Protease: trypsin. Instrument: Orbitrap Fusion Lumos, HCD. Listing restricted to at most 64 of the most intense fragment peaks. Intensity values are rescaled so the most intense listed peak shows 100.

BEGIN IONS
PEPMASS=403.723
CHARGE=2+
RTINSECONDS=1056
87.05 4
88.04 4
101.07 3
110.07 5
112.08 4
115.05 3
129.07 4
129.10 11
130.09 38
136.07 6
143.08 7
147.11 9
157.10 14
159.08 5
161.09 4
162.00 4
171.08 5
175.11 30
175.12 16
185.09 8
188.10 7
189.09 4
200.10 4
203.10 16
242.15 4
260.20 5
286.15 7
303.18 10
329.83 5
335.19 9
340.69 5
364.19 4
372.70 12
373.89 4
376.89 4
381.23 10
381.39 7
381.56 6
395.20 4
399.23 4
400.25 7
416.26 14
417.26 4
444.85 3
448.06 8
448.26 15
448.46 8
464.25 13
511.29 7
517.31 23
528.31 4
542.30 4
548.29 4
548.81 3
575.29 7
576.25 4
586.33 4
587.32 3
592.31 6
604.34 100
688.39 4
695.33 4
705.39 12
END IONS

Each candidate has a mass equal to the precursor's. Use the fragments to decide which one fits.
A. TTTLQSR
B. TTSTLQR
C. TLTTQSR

Best fit: B

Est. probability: 99%
Assignments: 175.12 = y1; 303.18 = y2; 416.26 = y3; 517.31 = y4; 604.34 = y5; 705.39 = y6; 203.10 = b2; 286.15 = y2-NH3; 399.23 = y3-NH3; 586.33 = y5-H2O; 185.09 = b2-H2O; 175.11 = a2; 161.09 = internal TS-CO; 171.08 = internal TS-H2O; 189.09 = internal TS; 242.15 = internal LQ; 101.07 = imm. Q